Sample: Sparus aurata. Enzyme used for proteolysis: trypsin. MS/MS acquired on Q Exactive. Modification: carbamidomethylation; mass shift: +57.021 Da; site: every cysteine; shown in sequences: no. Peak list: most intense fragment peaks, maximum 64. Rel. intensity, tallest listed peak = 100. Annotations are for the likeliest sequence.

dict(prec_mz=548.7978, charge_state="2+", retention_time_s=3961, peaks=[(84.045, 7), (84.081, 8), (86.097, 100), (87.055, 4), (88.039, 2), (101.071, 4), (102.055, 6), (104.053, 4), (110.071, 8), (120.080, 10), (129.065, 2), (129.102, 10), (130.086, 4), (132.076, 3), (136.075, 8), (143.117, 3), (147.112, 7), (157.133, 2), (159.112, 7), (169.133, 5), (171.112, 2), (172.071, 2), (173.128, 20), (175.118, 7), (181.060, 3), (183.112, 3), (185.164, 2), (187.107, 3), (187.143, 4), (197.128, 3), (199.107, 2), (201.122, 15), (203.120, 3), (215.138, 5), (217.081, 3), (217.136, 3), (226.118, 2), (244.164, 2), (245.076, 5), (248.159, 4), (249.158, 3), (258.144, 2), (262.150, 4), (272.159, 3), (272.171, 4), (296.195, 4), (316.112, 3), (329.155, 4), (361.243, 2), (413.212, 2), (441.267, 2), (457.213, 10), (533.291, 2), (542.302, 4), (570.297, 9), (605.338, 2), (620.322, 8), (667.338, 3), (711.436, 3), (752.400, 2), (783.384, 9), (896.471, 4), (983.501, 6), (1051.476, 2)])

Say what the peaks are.
147.112: y1
248.159: y2
361.243: y3
533.291: y5
620.322: y6
783.384: y7
896.471: y8
983.501: y9
201.122: b2
129.102: y1-18
130.086: y1-17
258.144: y5-18^2
183.112: b2-18
296.195: b3-18
173.128: a2
187.143: internal IT-28
197.128: internal IT-18
215.138: internal IT
84.081: imm K-17
86.097: imm L/I
88.039: imm D
136.075: imm Y

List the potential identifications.
ISLYSGDITK
ID confidence: very strong
Not ruled out: none

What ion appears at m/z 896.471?
It is y8 at m/z 896.471: the last 8 residues (LYSGDITK), charge 1+.

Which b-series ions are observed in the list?
b2.

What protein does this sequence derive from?
Mono-ADP ribosylhydrolase 1 (MACROD1, A0A671X5Q7), residues 189 to 198.